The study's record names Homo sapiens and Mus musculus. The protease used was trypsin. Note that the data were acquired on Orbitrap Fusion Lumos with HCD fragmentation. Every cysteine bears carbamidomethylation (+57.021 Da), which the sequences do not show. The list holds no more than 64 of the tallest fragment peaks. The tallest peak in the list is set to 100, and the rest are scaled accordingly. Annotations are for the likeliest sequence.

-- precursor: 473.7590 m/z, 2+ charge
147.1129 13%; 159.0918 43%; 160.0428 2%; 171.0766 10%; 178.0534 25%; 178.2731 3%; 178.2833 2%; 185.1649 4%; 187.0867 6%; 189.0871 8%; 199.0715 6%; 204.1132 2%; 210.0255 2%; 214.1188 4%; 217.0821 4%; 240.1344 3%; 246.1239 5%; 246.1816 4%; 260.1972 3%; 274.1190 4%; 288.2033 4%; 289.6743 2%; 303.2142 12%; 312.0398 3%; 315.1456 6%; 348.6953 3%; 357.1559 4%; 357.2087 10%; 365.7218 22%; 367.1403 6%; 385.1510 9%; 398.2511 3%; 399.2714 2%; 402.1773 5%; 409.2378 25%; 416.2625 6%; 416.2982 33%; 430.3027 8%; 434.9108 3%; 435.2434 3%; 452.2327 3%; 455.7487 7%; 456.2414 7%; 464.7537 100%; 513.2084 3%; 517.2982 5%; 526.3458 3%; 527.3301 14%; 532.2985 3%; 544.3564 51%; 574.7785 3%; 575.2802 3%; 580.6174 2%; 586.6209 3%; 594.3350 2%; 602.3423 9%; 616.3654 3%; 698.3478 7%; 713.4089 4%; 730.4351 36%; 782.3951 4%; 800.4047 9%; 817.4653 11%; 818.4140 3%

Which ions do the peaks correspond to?
p-18^2 at 464.7537 | y_4 at 544.3564 | imm W at 159.0918 | y_5 at 730.4351 | y_3 at 416.2982 | y_6^2 at 409.2378 | y_5^2 at 365.7218 | y_4-17 at 527.3301 | y_1 at 147.1129 | y_2 at 303.2142 | y_6 at 817.4653 | y_5-17^2 at 357.2087 | b_6 at 800.4047 | b_3-18 at 385.1510 | a_2 at 189.0871 | b_2-18 at 199.0715 | WQ internal at 315.1456 | SW-28 internal at 246.1239 | SWQ internal at 402.1773 | b_6-18 at 782.3951 | y_5-17 at 713.4089 | SW internal at 274.1190 | b_2 at 217.0821 | QLR internal at 398.2511 | y_4-18 at 526.3458 | b_4-18 at 513.2084 | y_3-17 at 399.2714

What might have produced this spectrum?
ESWQLRK
Estimated confidence: almost certain, 99%
Also possible: none in contention

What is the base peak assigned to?
You are looking at p-18^2 at m/z 464.7537, which corresponds to the whole peptide after loss of water.